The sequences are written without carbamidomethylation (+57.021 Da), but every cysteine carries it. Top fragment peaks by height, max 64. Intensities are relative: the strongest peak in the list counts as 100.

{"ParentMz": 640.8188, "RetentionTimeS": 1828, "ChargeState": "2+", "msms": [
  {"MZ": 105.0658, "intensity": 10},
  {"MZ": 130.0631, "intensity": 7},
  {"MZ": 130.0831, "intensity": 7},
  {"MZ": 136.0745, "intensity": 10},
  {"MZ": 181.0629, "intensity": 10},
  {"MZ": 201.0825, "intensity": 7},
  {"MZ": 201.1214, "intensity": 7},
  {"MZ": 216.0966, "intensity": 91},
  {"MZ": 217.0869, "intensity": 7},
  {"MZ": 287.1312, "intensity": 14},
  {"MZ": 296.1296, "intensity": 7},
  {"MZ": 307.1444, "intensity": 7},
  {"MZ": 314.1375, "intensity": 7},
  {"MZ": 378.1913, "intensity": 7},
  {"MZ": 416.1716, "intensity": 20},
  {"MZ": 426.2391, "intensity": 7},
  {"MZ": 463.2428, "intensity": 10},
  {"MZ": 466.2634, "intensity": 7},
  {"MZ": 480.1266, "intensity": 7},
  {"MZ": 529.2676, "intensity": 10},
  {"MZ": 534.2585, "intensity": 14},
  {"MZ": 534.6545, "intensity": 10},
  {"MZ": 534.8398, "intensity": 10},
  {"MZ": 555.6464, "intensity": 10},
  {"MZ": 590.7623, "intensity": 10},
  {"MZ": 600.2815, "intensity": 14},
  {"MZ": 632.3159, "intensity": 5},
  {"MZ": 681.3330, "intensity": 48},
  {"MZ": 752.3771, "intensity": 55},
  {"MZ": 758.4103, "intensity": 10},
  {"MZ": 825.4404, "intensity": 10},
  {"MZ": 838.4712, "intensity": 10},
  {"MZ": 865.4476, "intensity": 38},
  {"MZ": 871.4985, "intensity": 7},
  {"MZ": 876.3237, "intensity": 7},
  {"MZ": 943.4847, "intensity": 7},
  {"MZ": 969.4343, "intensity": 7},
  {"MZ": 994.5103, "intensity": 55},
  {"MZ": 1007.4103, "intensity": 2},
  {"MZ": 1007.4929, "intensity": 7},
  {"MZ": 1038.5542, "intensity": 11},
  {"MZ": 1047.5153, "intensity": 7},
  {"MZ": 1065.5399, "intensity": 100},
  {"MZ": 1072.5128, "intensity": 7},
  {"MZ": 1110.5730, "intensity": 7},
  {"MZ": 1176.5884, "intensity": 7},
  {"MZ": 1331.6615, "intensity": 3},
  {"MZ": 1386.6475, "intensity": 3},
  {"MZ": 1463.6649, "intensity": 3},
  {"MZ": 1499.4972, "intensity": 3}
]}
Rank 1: SQAELAFNLCK - very strong, 99%
Mods: only the fixed ones; Formula: C55H89N15O18S; Calculated mass: 1279.6231 Da; Mass error: -0.0 ppm
Interpreted peaks:
y2 307.1444
y5 681.3330
y6 752.3771
y7 865.4476
y8 994.5103
y9 1065.5399
b2 216.0966
b3 287.1312
b4 416.1716
b5 529.2676
y9-H2O 1047.5153
y10-NH3 1176.5884
prec-NH3^2 632.3159

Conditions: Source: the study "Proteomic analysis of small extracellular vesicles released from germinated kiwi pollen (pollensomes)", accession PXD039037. The sample was prepared from Actinidia chinensis. Conditions of this sample: material: extracellular vesicles from pollen; treatment: germinated pollen; medium: germination medium (10% sucrose, boric acid, calcium nitrate). Protein digestion was performed with trypsin. Acquisition was done on TripleTOF 6600.